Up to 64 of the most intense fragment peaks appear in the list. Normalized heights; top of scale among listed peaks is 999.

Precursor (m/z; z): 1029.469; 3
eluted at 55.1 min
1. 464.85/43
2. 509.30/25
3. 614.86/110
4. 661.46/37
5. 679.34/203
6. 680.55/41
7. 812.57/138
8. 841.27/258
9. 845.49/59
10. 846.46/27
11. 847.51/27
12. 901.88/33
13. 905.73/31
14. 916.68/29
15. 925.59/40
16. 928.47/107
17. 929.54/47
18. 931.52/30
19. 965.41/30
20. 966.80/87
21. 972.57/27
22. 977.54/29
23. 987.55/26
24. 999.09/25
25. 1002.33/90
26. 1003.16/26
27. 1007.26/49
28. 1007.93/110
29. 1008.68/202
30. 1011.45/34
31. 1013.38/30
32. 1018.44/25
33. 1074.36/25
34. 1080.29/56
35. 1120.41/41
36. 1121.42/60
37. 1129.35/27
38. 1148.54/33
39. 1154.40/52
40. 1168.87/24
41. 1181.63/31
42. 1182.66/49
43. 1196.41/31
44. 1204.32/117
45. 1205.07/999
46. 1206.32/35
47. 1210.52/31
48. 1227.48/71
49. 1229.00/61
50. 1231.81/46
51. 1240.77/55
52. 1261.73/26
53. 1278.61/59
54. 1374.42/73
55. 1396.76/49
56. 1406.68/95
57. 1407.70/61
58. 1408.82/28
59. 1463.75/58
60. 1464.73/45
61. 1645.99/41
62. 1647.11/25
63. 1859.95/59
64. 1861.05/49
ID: GLP[+15.9949]GPP[+15.9949]GAP[+15.9949]GPQGFQGPP[+15.9949]GEP[+15.9949]GEP[+15.9949]GGSGPMGPR [30%]
Assignments: y10 928.47 | y13 1227.48 | y17²⁺ 812.57 | y18²⁺ 841.27 | y25²⁺ 1204.32 | b8 679.34 | b14 1278.61 | b15 1406.68 | b16 1463.75 | b20 1859.95 | y13-NH3 1210.52 | y10 iso1 929.54 | b15 iso1 1407.70 | b16 iso1 1464.73 | b20 iso1 1861.05

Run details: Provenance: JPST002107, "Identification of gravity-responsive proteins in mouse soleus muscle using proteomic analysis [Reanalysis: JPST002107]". Sample from Mus musculus. Proteomic study of mouse soleus muscle under altered gravity (spaceflight, hypergravity and hindlimb unloading) to find gravity-responsive proteins linked to muscle and bone loss. Muscles from male C57BL/6J mice were analysed against matched controls, and soluble and insoluble protein fractions appear to have been measured separately. Recorded for this sample: strain: C57BL/6J; material: soleus muscle; treatment: hypergravity. Enzyme: trypsin. Analysis was carried out on LTQ Orbitrap Elite. Fragment masses are of low resolution, good to about 0.5 m/z.